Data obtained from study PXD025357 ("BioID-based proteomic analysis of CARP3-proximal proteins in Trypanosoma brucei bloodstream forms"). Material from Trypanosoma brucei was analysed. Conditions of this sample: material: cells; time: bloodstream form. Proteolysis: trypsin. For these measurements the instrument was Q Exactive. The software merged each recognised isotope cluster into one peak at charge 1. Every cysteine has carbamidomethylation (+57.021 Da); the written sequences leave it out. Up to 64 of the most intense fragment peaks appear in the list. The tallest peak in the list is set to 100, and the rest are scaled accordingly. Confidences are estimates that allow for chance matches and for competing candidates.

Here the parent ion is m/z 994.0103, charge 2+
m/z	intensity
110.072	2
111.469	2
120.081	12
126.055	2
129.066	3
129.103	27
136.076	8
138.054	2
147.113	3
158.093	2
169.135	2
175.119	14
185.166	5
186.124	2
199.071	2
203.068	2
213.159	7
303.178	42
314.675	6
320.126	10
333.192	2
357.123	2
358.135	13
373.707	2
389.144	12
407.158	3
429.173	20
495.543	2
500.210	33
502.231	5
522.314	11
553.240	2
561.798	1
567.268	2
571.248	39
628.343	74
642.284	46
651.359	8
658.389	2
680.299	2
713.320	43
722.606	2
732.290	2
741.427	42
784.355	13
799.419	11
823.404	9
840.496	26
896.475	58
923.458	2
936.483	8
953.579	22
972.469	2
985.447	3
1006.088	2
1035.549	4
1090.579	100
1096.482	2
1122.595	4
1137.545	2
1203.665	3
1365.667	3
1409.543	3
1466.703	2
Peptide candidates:
* (+27.99)-SGGGAAAAAAALPPPPPISEEK, probability 90%
Calculated mass: 1986.0058 Da; Precursor mass error: +0.1 ppm; Bond coverage: 11 of 21; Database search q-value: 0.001; Protein match: Kinesin-like protein (Tb10.61.1750, Q388B7); Residues: 366-387; Organism: Trypanosoma brucei; Precursor neutral mass: 1986.006 Da
Annotation: int. GA at 129.066, y1-H2O at 129.103, y1 at 147.113, b5 at 358.135, b6 at 429.173, b7 at 500.210, b8-H2O at 553.240, b8 at 571.248, b9 at 642.284, b10 at 713.320, b11 at 784.355, y7 at 799.419, y8 at 896.475, y10 at 1090.579, y11 at 1203.665